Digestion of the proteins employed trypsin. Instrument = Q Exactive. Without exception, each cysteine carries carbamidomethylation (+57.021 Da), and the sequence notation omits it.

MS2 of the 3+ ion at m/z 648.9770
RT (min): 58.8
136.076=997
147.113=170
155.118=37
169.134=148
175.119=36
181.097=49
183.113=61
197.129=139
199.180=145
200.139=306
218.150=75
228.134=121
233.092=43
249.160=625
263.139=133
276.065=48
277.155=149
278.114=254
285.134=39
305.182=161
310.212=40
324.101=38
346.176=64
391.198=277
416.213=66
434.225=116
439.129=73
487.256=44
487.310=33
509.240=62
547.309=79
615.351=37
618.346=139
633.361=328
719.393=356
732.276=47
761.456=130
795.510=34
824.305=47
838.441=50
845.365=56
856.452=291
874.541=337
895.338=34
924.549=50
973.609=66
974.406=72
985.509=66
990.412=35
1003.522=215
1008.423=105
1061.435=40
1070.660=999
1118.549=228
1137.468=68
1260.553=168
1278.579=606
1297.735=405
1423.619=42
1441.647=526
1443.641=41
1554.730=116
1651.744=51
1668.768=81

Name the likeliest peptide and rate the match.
{"IYNLYCDFHTAIESAK": "secure, 99%"}

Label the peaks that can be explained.
136.076 (immonium Y), 147.113 (y(1)), 200.139 (y(2)-H2O), 218.150 (y(2)), 228.134 (internal NL), 249.160 (a(2)), 276.065 (internal CD), 277.155 (b(2)), 278.114 (internal YN), 285.134 (internal FH), 305.182 (y(3)), 324.101 (internal YC), 391.198 (b(3)), 416.213 (y(4)-H2O), 434.225 (y(4)), 439.129 (internal YCD), 487.256 (b(4)-NH3), 547.309 (y(5)), 618.346 (y(6)), 719.393 (y(7)), 838.441 (y(8)-H2O), 856.452 (y(8)), 985.509 (y(9)-H2O), 1003.522 (y(9)), 1118.549 (y(10)), 1278.579 (y(11)), 1423.619 (y(12)-H2O), 1441.647 (y(12)), 1554.730 (y(13)), 1651.744 (y(14)-NH3), 1668.768 (y(14))
Another precursor seems to contribute: IIPVLKPFLEK [z=2] - 633.361 (y(5)), 761.456 (y(6)), 874.541 (y(7)), 973.609 (y(8)), 1070.660 (y(9))